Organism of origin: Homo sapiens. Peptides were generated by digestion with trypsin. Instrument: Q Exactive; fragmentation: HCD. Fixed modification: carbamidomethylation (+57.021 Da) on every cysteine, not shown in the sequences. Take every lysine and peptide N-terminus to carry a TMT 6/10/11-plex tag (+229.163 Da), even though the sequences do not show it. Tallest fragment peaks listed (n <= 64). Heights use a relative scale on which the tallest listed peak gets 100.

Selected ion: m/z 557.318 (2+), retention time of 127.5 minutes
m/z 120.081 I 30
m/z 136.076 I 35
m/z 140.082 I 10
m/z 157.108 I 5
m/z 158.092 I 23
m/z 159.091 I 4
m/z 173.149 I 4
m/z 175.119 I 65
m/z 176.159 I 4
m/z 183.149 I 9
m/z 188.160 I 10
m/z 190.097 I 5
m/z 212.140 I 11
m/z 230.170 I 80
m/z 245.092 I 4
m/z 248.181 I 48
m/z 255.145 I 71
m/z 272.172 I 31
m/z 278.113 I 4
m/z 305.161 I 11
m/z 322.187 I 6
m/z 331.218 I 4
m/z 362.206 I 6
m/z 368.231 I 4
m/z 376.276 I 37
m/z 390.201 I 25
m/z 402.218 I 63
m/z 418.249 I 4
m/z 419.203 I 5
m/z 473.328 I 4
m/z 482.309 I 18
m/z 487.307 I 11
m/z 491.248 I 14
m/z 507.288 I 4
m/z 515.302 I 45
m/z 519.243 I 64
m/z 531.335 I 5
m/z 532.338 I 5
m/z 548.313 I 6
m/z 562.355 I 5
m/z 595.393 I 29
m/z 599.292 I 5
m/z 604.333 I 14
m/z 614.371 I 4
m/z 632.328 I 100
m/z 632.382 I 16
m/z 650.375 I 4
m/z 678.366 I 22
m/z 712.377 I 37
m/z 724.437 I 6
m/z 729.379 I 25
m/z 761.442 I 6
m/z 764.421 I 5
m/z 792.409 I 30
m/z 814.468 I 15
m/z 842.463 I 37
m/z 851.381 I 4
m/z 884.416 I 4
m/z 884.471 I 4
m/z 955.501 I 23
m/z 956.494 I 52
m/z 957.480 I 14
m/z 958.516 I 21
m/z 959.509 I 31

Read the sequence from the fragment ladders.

With m/z 557.318 and charge 2+, the precursor has a neutral mass of 1112.621 Da.

y series | from C-terminus | start H2O + H+ (19.018):
y1 175.119: +156.101 = R
y2 272.172: +97.053 = P
y4 482.309: +210.137 = a gap consistent with L/I + P
y5 595.393: +113.084 = L/I
y6 724.437: +129.044 = E
Spacing between the final y ion and MH+: 389.19 = C(+57.02) with the terminal +229.16

Series: b; read from: N-terminus; start: a proton (1.007):
b1 390.201: +389.194 = C(+57.02) with the terminal +229.16
b2 519.243: +129.042 = E
b3 632.328: +113.085 = L/I
b4 729.379: +97.051 = P
b5 842.463: +113.084 = L/I
Mass difference, last b ion to MH+ minus H2O: 253.16 = a gap consistent with P + R

Peptide match CELPLPR; calc. mass 1112.622 Da. Telling L from I takes more than these masses.

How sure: 0.99
Peaks accounted for: y1 = 175.119, y2 = 272.172, y4 = 482.309, y5 = 595.393, y6 = 724.437, b1 = 390.201, b2 = 519.243, b3 = 632.328, b4 = 729.379, b5 = 842.463, y1-H2O = 157.108, y1-NH3 = 158.092, y2-NH3 = 255.145, y3-NH3 = 368.231, a1 = 362.206, a2 = 491.248, a3 = 604.333, a5 = 814.468, precursor-H2O++ = 548.313, tag ion = 230.170